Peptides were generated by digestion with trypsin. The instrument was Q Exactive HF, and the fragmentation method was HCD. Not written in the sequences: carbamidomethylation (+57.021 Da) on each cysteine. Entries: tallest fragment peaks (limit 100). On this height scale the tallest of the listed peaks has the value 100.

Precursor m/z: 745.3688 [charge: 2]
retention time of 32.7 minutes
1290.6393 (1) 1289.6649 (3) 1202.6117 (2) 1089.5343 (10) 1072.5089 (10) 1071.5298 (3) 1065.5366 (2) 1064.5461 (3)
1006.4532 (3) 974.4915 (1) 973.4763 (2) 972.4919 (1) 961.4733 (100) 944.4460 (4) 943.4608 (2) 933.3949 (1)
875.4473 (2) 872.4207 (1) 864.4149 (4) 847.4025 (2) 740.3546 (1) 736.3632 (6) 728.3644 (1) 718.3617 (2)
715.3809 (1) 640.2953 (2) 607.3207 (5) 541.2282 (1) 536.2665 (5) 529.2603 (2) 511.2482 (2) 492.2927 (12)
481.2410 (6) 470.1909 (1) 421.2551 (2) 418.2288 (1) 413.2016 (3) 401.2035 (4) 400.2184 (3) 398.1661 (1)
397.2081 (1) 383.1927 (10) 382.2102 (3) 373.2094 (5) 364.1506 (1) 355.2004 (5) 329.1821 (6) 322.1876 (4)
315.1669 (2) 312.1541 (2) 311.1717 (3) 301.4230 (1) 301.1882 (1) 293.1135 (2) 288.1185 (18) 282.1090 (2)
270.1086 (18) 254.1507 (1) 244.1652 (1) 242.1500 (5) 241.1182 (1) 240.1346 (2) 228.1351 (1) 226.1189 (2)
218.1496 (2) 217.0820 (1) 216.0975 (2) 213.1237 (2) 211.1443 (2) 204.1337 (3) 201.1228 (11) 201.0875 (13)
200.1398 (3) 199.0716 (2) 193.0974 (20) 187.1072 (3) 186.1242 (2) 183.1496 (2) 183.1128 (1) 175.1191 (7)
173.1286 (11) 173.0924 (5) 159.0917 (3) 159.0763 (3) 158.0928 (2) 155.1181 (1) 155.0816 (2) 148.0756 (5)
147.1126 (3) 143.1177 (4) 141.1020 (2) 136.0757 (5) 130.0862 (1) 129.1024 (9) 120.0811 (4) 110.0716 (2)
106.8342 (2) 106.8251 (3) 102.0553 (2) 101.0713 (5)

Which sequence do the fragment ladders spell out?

A precursor at m/z 745.3688 with charge 2+ means a neutral mass of 1488.723 Da.

From a start of water plus a proton (19.018), the y ions read from the C-terminal end:
y1 175.1191: +156.1013 = R
y2 322.1876: +147.0685 = F
y3 421.2551: +99.0675 = V
y4 492.2927: +71.0376 = A
y5 607.3207: +115.0280 = D
y6 736.3632: +129.0425 = E
y7 864.4149: +128.0517 = Q
y8 961.4733: +97.0584 = P
y9 1089.5343: +128.0610 = Q
y10 1202.6117: +113.0774 = L/I
Mass difference, last y ion to MH+: 287.12 = a gap that may be T + W (this step gives no order)

b ions: N-terminus first, starting mass one proton (1.007):
b2 201.0875: +200.0802 = a gap that may be A + E (this step gives no order)
b3 288.1185: +87.0310 = S
b4 401.2035: +113.0850 = L/I
b5 529.2603: +128.0568 = Q

These singly charged ions give only part of the sequence: {200.0802}SLQPQEDAVFR. Leu and Ile weigh the same, so both are written L.

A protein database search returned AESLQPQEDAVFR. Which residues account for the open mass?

200.0802 Da is AE, whose residues add up to 200.080.
Total: 1488.721 Da calculated, 1488.723 Da from the precursor.

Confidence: high
Assignments: 175.1191 [y1+], 322.1876 [y2+], 421.2551 [y3+], 492.2927 [y4+], 607.3207 [y5+], 736.3632 [y6+], 864.4149 [y7+], 961.4733 [y8+], 481.2410 [y8++], 1089.5343 [y9+], 1202.6117 [y10+], 201.0875 [b2+], 288.1185 [b3+], 401.2035 [b4+], 529.2603 [b5+], 158.0928 [y1-NH3+], 847.4025 [y7-NH3+], 943.4608 [y8-H2O+], 944.4460 [y8-NH3+], 1071.5298 [y9-H2O+], 1072.5089 [y9-NH3+], 536.2665 [y9-H2O++], 270.1086 [b3-H2O+], 383.1927 [b4-H2O+], 511.2482 [b5-H2O+], 173.0924 [a2+], 373.2094 [a4+], 173.1286 [int SL-CO], 183.1128 [int SL-H2O], 199.0716 [int ES-H2O], 201.1228 [int SL], 217.0820 [int ES], 226.1189 [int QP], 242.1500 [int LQ], 311.1717 [int SLQ-H2O], 329.1821 [int SLQ], 470.1909 [int PQED], 541.2282 [int PQEDA], 640.2953 [int PQEDAV], 101.0713 [imm. Q], 102.0553 [imm. E], 120.0811 [imm. F]